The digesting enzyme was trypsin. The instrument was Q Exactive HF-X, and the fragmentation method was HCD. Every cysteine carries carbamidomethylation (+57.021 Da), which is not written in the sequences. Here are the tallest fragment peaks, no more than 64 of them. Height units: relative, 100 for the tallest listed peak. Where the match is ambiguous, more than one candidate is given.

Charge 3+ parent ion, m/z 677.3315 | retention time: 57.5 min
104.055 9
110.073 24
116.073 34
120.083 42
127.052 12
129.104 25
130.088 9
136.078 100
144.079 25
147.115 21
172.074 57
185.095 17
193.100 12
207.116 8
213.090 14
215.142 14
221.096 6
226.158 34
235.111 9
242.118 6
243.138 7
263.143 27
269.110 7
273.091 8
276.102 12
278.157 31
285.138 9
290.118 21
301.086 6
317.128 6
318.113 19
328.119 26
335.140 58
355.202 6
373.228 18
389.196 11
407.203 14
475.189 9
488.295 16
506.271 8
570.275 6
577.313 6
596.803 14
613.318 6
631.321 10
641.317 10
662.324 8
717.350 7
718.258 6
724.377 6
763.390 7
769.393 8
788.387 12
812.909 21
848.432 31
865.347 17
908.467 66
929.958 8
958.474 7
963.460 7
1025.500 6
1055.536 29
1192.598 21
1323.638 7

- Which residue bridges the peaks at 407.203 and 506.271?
  Here the gap is 99.068, a match for valine (V) with its residue mass of 99.068.

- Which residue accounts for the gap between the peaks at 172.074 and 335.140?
  Gap of 163.066 observed, consistent with residue mass 163.063 for tyrosine (Y).

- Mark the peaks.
  y1 (147.115) | y2 (278.157) | y3 (407.203) | y4 (506.271) | y5 (577.313) | y6 (724.377) | y8 (908.467) | y9 (1055.536) | y10 (1192.598) | y10^2 (596.803) | y11 (1323.638) | y11^2 (662.324) | y13^2 (769.393) | y14^2 (812.909) | y15^2 (848.432) | y16^2 (929.958) | y17^2 (958.474) | b2 (172.074) | b3 (335.140) | y1-H2O (129.104) | y1-NH3 (130.088) | b3-H2O (317.128) | b3-NH3 (318.113) | a2 (144.079) | int. PS (185.095) | int. GY-CO (193.100) | int. YA-CO (207.116) | int. TL (215.142) | int. GY (221.096) | int. YA (235.111) | int. MH (269.110) | int. HF (285.138) | int. PSFAVE (631.321) | M immonium (104.055) | H immonium (110.073) | F immonium (120.083) | Y immonium (136.078)

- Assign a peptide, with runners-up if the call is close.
  NGYASTLMHFPSFAVEMK
Confidence: 99%
Further peaks fit a co-eluting peptide: DPDFDQFPKFP (2+), giving y1 (116.073) | b2 (213.090) | y2 (263.143) | b3 (328.119) | b4 (475.189) | y4 (488.295) | b7 (865.347)